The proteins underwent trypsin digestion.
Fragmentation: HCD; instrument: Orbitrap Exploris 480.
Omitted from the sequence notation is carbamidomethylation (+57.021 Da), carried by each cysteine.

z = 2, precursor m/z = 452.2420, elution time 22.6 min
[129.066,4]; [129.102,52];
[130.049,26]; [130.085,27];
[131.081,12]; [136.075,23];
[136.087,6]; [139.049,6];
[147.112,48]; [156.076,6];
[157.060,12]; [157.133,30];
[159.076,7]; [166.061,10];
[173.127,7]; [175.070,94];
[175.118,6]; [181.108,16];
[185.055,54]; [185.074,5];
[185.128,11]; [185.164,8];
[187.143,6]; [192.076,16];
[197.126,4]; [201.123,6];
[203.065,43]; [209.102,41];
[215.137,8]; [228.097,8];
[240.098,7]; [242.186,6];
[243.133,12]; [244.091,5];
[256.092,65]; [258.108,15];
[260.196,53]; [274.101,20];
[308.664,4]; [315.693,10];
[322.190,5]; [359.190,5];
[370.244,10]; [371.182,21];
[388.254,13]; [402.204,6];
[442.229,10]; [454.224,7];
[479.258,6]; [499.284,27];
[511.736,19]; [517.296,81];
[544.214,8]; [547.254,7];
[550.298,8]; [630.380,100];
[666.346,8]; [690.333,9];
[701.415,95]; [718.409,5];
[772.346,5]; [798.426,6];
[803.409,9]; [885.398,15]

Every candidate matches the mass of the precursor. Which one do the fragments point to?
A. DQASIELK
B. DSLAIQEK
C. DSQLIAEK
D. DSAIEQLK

(D)
A count of matched b and y ions gives 3 for A, 4 for B, 3 for C and 9 for D.

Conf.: secure, 99%
Peak assignments: 129.102 y1-H2O, 130.085 y1-NH3, 131.081 int(SA-CO), 147.112 y1, 157.133 int(AI-CO), 159.076 int(SA), 175.070 a2, 185.055 b2-H2O, 185.128 int(AI), 203.065 b2, 215.137 int(IE-CO), 240.098 int(EQ-H2O), 242.186 y2-H2O, 243.133 int(IE), 256.092 b3-H2O, 258.108 int(EQ), 260.196 y2, 274.101 b3, 315.693 y5++, 370.244 y3-H2O, 388.254 y3, 442.229 int(AIEQ), 499.284 y4-H2O, 517.296 y4, 630.380 y5, 701.415 y6